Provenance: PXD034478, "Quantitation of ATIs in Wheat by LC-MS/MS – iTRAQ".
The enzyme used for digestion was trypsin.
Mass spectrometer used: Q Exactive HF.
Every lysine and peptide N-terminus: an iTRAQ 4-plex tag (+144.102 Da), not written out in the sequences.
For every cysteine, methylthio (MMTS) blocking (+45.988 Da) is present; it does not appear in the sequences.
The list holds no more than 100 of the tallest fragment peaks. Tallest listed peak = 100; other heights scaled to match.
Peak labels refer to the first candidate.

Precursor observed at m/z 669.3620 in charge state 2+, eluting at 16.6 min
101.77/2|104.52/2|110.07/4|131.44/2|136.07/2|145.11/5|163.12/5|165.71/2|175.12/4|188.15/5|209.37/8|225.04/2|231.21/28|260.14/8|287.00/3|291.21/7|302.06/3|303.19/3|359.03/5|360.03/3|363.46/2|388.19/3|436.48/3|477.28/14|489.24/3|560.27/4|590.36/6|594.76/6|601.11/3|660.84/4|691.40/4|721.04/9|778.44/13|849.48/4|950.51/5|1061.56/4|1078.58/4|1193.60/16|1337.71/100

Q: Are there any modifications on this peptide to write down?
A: Negative.

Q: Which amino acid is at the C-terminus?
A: That is lysine (K).

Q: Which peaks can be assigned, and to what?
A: 145.11 tag ion, 260.14 b1, 291.21 y1, 388.19 b2, 477.28 y3, 489.24 b3, 560.27 b4, 590.36 y4, 660.84 p-NH3++, 691.40 y5, 778.44 y6, 849.48 y7, 950.51 y8, 1061.56 y9-NH3, 1078.58 y9, 1337.71 p

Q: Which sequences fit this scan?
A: DQTASTLGEK
Reliability: 99%

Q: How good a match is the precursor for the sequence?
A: Taking 669.3612 as the calculated m/z, the error equals +1.2 ppm.

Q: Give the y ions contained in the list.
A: y1, y3, y4, y5, y6, y7, y8 and y9.